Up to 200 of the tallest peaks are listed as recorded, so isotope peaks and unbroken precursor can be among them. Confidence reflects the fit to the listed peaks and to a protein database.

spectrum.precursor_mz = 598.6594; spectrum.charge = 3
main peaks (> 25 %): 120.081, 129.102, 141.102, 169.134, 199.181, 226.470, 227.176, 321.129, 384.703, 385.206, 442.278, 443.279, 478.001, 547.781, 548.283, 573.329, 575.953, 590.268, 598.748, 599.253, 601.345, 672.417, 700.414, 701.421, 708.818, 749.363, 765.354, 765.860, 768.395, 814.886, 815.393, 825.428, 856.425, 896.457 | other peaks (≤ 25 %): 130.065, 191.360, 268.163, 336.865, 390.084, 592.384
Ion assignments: y4 (442.278); y7 (768.395); y7(2+) (384.703); y8 (825.428); y9 (896.457); y11(2+) (547.781); b5 (601.345); b6 (700.414); a6 (672.417); internal PVA (268.163); imm. F (120.081); y7(2+) M+1 (385.206); y4 M+1 (443.279); y11(2+) M+1 (548.283); b6 M+1 (701.421)
Best hit: TRPVFVPTAGPNDPVAR
Match confidence: 90%
Other candidates: none
Formula: C80H128N24O23 | Mass error: -1.1 ppm | Explained intensity: 41% | Bonds covered: 6 of 16 | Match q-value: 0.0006 | Order not shown by the fragments: T1-F5, P7-T8, P11-D13, P14-R17

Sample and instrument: The protein sample was treated with trypsin for digestion. Acquisition details: instrument orbitrap, fragmentation HCD.